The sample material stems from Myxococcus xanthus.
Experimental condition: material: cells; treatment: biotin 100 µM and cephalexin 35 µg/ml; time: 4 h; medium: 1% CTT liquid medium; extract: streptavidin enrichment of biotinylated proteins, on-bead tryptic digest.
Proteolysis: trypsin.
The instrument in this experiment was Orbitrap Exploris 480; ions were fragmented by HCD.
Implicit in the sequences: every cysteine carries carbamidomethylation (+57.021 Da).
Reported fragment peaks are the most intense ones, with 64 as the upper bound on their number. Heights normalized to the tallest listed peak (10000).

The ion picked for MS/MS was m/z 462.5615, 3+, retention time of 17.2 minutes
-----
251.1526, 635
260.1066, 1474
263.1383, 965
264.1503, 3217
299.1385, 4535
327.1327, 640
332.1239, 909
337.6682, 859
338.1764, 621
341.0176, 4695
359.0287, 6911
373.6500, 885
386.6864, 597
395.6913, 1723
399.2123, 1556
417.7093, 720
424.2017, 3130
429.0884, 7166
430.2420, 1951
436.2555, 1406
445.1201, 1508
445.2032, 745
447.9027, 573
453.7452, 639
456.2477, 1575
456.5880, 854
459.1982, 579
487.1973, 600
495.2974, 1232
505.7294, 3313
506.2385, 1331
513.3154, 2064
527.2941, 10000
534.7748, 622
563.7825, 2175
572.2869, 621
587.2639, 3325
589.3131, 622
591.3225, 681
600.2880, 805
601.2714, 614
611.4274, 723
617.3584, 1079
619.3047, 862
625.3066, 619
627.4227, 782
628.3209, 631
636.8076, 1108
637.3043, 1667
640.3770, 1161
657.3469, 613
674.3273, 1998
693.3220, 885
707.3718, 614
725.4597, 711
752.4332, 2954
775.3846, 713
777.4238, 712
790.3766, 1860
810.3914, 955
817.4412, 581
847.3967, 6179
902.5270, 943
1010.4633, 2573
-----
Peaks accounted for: 430.2420 (y4), 527.2941 (y5), 264.1503 (y5++), 640.3770 (y6), 563.7825 (y10++), 260.1066 (b2), 373.6500 (b6++), 619.3047 (y11-NH3++), 487.1973 (int SFDH)
Plausible peptides:
  MQSFDHLPPTGR (confidence 0.90)
Modified residues: none; Share of listed intensity explained: 20%; Cleavages seen: 4 of 11; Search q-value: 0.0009; Stretches of unproven order: M1-Q2, S3-H6, P9-R12